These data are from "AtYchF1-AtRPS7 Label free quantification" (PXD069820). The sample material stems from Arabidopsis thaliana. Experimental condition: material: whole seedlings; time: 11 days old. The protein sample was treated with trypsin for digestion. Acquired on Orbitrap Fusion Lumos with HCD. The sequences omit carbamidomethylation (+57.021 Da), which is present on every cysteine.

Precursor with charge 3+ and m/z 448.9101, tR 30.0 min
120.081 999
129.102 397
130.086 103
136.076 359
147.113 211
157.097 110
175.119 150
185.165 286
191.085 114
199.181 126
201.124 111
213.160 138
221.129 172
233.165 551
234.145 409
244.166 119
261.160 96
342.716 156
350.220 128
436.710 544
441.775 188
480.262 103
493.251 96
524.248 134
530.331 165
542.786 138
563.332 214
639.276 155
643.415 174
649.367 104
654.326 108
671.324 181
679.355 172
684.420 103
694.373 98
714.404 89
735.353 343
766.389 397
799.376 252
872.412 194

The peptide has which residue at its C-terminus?
Lysine, K.

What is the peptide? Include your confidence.
#1 FIVIHGIESDSK, probability 0.99

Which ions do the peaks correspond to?
y1 (147.113) | y2 (234.145) | y7 (735.353) | y8 (872.412) | y8++ (436.710) | y9++ (493.251) | y10++ (542.786) | b2 (261.160) | y1-H2O (129.102) | y1-NH3 (130.086) | a2 (233.165) | internal-IV-CO (185.165) | internal-IV (213.160) | internal-VIH (350.220) | imm F (120.081)

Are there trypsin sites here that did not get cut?
No missed cleavages.